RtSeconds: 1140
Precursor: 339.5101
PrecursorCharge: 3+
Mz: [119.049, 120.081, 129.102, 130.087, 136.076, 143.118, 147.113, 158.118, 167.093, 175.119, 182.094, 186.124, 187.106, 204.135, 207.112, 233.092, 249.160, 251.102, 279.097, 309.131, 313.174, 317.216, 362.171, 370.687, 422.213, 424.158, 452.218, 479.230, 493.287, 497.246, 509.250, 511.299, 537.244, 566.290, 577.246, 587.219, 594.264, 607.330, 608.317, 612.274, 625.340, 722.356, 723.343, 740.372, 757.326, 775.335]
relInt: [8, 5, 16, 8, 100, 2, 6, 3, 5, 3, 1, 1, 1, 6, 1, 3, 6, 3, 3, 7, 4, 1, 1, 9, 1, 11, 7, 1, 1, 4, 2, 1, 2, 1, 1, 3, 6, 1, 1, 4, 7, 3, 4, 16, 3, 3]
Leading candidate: LYDNH(cam)LGK, probability 90%
Share of listed intensity explained: 80%
Bonds covered: 7 of 7
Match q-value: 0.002
Fragment annotation: 129.102 (y1-H2O+), 130.087 (y1-NH3+), 136.076 (imm. Y), 147.113 (y1+), 186.124 (y2-H2O+), 187.106 (y2-NH3+), 204.135 (y2+), 249.160 (a2+), 251.102 (internal YD-CO), 279.097 (internal YD), 309.131 (internal NH(cam)), 313.174 (y5++), 317.216 (y3+), 362.171 (y6-NH3++), 370.687 (y6++), 422.213 (internal NH(cam)L), 424.158 (internal DNH(cam)), 452.218 (y7++), 493.287 (y4-H2O+), 511.299 (y4+), 537.244 (internal DNH(cam)L), 587.219 (internal YDNH(cam)), 608.317 (y5-NH3+), 625.340 (y5+), 722.356 (y6-H2O+), 723.343 (y6-NH3+), 740.372 (y6+)

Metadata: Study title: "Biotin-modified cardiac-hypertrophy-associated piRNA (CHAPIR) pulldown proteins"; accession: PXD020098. Sample from Mus musculus. The study asks how a cardiac-hypertrophy-associated piRNA (CHAPIR) regulates cardiomyocyte hypertrophy by identifying its protein partners. Cardiomyocytes were transfected with 3'-biotinylated CHAPIR or a negative control RNA, and streptavidin pull-downs were resolved by SDS-PAGE and the whole lanes analysed by LC-MS/MS. Only the CHAPIR pull-down run is deposited here. Experimental condition: material: cardiomyocytes; treatment: biotinylated CHAPIR piRNA pull-down; time: 48 h after transfection; extract: streptavidin bead pull-down, whole gel lane. Digestion was done with trypsin. The peptides were measured on Q Exactive.